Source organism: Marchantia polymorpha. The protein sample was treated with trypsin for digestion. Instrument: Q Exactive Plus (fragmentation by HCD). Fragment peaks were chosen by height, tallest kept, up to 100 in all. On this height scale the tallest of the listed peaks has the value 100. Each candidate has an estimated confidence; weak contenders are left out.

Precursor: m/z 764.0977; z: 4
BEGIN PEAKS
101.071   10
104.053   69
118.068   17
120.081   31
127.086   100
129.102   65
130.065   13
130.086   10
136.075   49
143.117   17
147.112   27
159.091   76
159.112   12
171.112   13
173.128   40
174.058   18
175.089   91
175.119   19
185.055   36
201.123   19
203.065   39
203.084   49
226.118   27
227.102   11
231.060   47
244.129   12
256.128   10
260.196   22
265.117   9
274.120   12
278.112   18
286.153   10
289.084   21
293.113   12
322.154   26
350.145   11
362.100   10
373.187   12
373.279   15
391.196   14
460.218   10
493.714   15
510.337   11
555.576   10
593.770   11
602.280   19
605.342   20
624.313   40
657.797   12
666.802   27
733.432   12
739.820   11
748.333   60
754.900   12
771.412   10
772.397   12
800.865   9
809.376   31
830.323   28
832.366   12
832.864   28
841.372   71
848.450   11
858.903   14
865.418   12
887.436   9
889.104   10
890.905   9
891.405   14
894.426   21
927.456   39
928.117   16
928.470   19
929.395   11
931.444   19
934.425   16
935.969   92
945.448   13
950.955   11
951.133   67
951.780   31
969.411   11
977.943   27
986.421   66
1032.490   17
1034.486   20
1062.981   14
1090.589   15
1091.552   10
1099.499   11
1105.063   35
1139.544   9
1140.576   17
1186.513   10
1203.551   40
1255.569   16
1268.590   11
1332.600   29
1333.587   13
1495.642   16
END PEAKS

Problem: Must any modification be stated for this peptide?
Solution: Yes, list carbamidomethylation on C20 and oxidation on M22.

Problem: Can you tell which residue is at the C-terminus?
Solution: Lysine [K].

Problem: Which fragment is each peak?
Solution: {"147.11": "y1", "260.20": "y2", "373.28": "y3", "510.34": "y4", "771.41": "y6", "931.44": "y7", "1032.49": "y8", "1203.55": "y10", "602.28": "y10²⁺", "1332.60": "y11", "666.80": "y11²⁺", "1495.64": "y12", "748.33": "y12²⁺", "841.37": "y13²⁺", "890.91": "y14²⁺", "934.43": "y15²⁺", "977.94": "y16²⁺", "1034.49": "y17²⁺", "1062.98": "y18²⁺", "231.06": "b2", "362.10": "b3", "830.32": "b7", "929.40": "b8", "986.42": "b9", "493.71": "b9²⁺", "1099.50": "b10", "593.77": "b11²⁺", "129.10": "y1-H2O", "130.09": "y1-NH3", "1186.51": "y10-NH3", "1268.59": "y11-CH4SO", "657.80": "y11-H2O²⁺", "739.82": "y12-NH3²⁺", "809.38": "y13-CH4SO²⁺", "832.37": "y13-H2O²⁺", "832.86": "y13-NH3²⁺", "858.90": "y14-CH4SO²⁺", "1255.57": "b12-H2O", "203.07": "a2", "143.12": "internal GI-CO", "171.11": "internal GI", "173.13": "internal IS-CO", "201.12": "internal IS", "226.12": "internal PQ", "244.13": "internal DK", "265.12": "internal YE-CO", "286.15": "internal VW", "293.11": "internal YE", "322.15": "internal WY-CO", "350.15": "internal WY", "373.19": "internal SVW", "460.22": "internal SSVW", "101.07": "Imm-Q", "104.05": "Imm-M", "136.08": "Imm-Y", "159.09": "Imm-W", "891.41": "y14²⁺ M+1"}

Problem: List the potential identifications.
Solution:
1. DDMDKPQVGISSVWYEGNTC[Carbamidomethyl]NM[Oxidation]HLLK: high, 99%

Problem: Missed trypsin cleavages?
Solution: Count: 0.

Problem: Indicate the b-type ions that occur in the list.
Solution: b2, b3, b7, b8, b9, b10 and b11.